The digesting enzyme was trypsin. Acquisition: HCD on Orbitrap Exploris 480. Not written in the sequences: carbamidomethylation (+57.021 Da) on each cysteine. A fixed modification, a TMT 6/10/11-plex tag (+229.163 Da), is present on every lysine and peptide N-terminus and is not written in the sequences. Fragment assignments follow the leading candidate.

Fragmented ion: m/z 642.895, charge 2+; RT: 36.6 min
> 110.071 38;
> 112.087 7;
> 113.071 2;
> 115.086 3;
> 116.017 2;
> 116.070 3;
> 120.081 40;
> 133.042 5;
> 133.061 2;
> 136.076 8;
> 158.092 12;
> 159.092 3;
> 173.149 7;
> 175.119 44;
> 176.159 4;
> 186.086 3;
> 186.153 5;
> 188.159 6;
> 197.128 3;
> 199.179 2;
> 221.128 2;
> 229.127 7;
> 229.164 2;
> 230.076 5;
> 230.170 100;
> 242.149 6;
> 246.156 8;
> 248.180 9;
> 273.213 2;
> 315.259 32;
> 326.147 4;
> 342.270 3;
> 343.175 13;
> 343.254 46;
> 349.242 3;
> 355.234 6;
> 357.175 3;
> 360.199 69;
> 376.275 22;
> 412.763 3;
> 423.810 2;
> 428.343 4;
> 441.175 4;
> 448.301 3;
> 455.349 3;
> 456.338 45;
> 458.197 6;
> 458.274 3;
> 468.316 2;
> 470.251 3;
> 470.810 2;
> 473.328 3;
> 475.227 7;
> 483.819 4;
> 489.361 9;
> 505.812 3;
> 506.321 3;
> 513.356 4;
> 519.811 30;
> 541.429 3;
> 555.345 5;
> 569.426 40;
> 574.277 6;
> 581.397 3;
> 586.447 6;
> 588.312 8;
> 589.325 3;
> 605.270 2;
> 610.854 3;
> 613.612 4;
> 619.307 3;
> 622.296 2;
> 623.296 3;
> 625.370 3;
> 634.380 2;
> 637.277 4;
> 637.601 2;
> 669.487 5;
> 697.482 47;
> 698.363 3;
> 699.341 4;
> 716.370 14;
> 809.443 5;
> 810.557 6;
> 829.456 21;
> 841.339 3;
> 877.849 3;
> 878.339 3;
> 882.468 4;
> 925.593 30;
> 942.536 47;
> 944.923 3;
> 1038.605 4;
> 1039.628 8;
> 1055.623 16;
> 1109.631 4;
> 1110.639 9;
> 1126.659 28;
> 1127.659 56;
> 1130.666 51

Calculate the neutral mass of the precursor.
Neutral mass = 2 × (m/z − 1.00728) = 1283.775 Da.

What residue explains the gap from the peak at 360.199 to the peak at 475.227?
Spacing 115.028 -> aspartate (D), residue mass 115.027.

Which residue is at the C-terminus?
It is arginine (R).

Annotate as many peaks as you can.
112.087 -> imm R-NH3; 158.092 -> y1-NH3+; 175.119 -> y1+; 186.086 -> int(NA); 229.127 -> y2-NH3+; 230.076 -> int(DN); 230.170 -> whole tag; 242.149 -> int(LQ); 246.156 -> y2+; 315.259 -> a1+; 343.175 -> y3-NH3+; 343.254 -> b1+; 355.234 -> int(LLQ); 357.175 -> int(QID); 360.199 -> y3+; 428.343 -> a2+; 456.338 -> b2+; 458.197 -> y4-NH3+; 468.316 -> int(LLQI); 475.227 -> y4+; 541.429 -> a3+; 569.426 -> b3+; 588.312 -> y5+; 634.380 -> parent-NH3++; 669.487 -> a4+; 697.482 -> b4+; 698.363 -> y6-H2O+; 699.341 -> y6-NH3+; 716.370 -> y6+; 829.456 -> y7+; 925.593 -> b6+; 942.536 -> y8+; 1039.628 -> b7+

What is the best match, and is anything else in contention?
ILLQIDNAR, probability 99%

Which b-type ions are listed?
b1, b2, b3, b4, b6 and b7.

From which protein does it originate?
Keratin, type I cytoskeletal 17 (KRT17, Q04695), residues 155 to 163 (not unique: other genes encoding it, 2).

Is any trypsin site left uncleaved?
No site was missed.